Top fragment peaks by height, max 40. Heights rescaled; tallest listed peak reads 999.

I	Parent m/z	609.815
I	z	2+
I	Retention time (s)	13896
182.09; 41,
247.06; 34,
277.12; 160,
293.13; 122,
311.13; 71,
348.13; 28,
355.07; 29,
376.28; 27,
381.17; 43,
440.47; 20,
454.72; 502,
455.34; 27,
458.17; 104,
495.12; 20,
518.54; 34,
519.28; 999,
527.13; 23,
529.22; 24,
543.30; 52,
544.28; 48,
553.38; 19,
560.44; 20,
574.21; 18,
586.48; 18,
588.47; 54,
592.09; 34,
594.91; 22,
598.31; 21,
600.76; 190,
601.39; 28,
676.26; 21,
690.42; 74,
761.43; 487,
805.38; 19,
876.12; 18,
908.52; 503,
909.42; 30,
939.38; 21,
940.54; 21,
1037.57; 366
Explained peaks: 182.09 (y1), 311.13 (y2), 529.22 (y4), 805.38 (y6), 690.42 (b4), 761.43 (b5), 908.52 (b6), 1037.57 (b7), 293.13 (y2-H2O)
Best match: [+229.1629]-IAEFAFEY (98%)
Intensity explained: 39%
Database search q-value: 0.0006
Peptide ends: one end was not made by the enzyme
Stretches of unproven order: I1-A2, E3-F4

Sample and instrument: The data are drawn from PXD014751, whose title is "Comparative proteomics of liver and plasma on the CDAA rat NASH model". The sample analysed here came from Rattus norvegicus. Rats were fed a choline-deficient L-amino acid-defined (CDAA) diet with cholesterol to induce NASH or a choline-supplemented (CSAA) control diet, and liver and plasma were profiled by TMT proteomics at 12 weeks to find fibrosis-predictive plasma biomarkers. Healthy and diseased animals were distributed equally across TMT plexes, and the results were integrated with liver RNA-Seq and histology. Sample conditions: strain: Han Wistar (RjHan:WI); time: 12 weeks on diet; diet: CDAA and CSAA animals mixed in one TMT plex. Digested with trypsin. MS instrument: Orbitrap Fusion Lumos | fragmentation: CID.